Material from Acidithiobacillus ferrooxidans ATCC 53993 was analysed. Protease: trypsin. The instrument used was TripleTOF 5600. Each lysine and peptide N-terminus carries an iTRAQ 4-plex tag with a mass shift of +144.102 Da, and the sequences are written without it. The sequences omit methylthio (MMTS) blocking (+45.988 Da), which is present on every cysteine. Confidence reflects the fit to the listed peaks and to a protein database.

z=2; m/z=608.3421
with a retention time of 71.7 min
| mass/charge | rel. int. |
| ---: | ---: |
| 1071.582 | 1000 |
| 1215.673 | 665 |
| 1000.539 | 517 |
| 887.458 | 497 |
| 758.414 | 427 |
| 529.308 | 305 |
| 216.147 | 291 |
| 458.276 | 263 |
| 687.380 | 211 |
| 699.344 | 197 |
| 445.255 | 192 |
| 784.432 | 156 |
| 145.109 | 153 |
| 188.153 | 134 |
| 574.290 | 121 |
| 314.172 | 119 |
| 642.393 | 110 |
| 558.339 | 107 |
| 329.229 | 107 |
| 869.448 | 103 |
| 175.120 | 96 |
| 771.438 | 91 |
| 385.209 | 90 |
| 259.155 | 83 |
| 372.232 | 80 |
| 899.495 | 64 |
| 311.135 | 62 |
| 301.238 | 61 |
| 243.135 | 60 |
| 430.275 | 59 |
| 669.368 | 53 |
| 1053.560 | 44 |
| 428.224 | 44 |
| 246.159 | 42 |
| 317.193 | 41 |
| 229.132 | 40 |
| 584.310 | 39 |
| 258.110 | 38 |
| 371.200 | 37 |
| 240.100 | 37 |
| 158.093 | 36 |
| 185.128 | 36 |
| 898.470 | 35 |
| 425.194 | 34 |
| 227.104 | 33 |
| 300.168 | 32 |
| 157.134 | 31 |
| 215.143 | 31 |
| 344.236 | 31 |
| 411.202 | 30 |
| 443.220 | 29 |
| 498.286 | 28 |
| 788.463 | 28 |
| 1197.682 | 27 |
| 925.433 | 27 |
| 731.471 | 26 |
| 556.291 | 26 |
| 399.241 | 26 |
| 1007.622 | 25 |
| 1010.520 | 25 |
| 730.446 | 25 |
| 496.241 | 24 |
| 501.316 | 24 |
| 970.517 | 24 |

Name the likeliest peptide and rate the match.
AIEAIEQAAR
P(correct): 99%
Could also be: -

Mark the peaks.
tag ion at 145.109, int. AI-CO at 157.134, y1-NH3+ at 158.093, y1+ at 175.120, int. AI at 185.128, a1+ at 188.153, b1+ at 216.147, y2-NH3+ at 229.132, int. EQ-H2O at 240.100, int. IE at 243.135, y2+ at 246.159, int. EQ at 258.110, y3-NH3+ at 300.168, a2+ at 301.238, int. IEA at 314.172, y3+ at 317.193, b2+ at 329.229, y7-NH3++ at 371.200, y4-NH3+ at 428.224, a3+ at 430.275, y4+ at 445.255, b3+ at 458.276, a4+ at 501.316, b4+ at 529.308, y5-H2O+ at 556.291, y5+ at 574.290, b5+ at 642.393, y6-H2O+ at 669.368, y6+ at 687.380, y7+ at 758.414, b6+ at 771.438, y8-H2O+ at 869.448, y8+ at 887.458, b7+ at 899.495, b8+ at 970.517, y9+ at 1000.539, precursor+ at 1215.673